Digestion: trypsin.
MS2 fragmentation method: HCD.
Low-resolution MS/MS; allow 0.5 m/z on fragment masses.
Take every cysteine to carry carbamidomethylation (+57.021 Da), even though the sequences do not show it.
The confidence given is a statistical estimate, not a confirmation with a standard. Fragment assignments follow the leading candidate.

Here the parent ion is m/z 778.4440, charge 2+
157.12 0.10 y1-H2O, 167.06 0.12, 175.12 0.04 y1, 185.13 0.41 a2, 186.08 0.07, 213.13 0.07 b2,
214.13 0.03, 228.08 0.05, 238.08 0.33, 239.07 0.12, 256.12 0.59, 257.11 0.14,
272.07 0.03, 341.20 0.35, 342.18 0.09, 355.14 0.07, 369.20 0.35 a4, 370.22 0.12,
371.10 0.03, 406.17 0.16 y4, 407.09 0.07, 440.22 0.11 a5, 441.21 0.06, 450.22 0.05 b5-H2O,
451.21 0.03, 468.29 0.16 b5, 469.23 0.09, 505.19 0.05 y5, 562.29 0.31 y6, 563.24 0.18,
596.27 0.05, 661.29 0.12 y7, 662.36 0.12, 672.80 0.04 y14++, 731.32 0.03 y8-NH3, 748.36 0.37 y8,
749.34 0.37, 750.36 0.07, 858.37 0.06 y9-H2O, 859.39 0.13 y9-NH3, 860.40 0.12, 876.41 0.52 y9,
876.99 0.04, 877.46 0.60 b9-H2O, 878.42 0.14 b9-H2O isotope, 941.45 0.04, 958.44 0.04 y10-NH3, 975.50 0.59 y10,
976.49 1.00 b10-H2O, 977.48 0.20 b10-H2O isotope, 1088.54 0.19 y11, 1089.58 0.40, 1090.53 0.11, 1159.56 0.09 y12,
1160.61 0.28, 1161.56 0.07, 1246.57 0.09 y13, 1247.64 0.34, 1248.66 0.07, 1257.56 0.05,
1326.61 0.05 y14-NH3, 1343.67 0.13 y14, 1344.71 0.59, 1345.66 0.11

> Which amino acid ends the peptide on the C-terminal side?
R = arginine.

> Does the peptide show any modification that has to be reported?
No modifications to list.

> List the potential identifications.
{"VLPSAIVQSVGVSSGR": "very strong, 99%"}

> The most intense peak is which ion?
m/z 976.49 = b10-H2O; the first 10 residues (VLPSAIVQSV), charge 1+ after loss of water.

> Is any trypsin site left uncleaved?
Zero missed sites.

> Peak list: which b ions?
b2 and b5.

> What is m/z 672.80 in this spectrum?
m/z 672.80 is y14++: the last 14 residues (PSAIVQSVGVSSGR), charge 2+.